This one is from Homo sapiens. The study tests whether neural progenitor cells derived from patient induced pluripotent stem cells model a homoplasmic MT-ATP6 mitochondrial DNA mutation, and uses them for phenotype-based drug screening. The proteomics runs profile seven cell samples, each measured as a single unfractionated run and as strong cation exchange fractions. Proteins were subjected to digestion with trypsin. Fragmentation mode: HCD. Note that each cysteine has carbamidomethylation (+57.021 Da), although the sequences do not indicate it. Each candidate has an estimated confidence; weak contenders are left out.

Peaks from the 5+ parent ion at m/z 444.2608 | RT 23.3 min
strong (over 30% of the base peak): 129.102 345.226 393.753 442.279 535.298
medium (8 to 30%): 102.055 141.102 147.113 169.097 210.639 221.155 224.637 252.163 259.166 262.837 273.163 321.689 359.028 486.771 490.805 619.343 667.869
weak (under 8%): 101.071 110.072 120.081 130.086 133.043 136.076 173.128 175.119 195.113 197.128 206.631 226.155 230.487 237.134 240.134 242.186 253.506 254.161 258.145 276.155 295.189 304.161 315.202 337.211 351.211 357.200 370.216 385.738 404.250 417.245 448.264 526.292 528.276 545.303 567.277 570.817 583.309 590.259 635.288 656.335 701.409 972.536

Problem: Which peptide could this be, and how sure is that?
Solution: LKPRPPPPPPAPPKEDVKEK
Probability correct: 0.99

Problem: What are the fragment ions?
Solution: 129.10 [y1-H2O], 535.30 [y9++], 393.75 [b7++], 442.28 [b8++], 345.23 [b6++], 486.77 [y8++], 667.87 [y12++], 147.11 [y1], 619.34 [y11++], 252.16 [y4++], 262.84 [b7+++], 141.10 [internal-PA-CO], 169.10 [internal-PA], 490.81 [b9++], 102.06 [immonium E], 130.09 [y1-NH3], 526.29 [y9-H2O++], 276.16 [y2], 258.15 [y2-H2O], 357.20 [y9+++], 567.28 [internal-PPKED], 295.19 [b8+++], 972.54 [y8], 570.82 [y10++], 254.16 [internal-PR], 226.16 [internal-KP], 230.49 [b6+++], 242.19 [b2], 195.11 [internal-PP], 404.25 [y3], 448.26 [internal-PRPP]